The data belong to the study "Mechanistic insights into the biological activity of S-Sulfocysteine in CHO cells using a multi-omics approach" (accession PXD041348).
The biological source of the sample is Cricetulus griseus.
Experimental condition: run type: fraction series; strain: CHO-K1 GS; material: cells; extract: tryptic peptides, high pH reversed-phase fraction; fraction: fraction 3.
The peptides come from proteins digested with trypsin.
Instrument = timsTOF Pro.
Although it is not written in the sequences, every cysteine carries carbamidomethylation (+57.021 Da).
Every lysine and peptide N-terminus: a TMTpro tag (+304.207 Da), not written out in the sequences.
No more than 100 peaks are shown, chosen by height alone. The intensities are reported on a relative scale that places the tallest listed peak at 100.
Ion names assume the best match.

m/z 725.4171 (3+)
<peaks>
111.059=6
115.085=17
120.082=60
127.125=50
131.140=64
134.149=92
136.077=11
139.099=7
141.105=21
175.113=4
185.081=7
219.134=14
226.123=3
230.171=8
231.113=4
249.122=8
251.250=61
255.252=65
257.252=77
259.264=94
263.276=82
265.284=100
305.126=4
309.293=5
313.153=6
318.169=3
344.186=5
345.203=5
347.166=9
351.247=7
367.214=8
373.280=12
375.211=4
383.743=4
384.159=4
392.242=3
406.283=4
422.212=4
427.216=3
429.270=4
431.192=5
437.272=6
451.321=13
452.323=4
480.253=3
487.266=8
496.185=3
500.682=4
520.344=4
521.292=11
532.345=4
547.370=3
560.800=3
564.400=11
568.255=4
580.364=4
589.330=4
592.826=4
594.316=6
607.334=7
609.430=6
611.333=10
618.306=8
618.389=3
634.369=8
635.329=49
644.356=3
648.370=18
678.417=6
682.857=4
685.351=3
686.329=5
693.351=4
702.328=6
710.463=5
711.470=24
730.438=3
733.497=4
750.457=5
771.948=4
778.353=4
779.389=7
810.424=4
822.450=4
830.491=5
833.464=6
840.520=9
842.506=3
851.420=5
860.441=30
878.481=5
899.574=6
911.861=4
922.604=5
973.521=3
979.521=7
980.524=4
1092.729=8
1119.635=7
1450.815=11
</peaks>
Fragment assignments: y1 = 451.321; y2 = 564.400; y3 = 711.470; y4 = 840.520; b1 = 392.242; b2 = 521.292; b3 = 635.329; b5 = 860.441; b6 = 973.521; y2-NH3 = 547.370; b3-NH3 = 618.306; a3 = 607.334; Imm-F = 120.082; reporter = 127.125; reporter = 131.140; reporter = 134.149; y1 13C = 452.323
Sequence: SENPQLFTIEFIK
Estimated confidence: confident
Modified residues: only the fixed ones | Calculated mass: 2173.2280 Da | Explained intensity: 32% | Neutral mass: 2173.229 Da | Cleavage: one end was not made by the enzyme | Order taken from the database: P4-Q5, F7-I9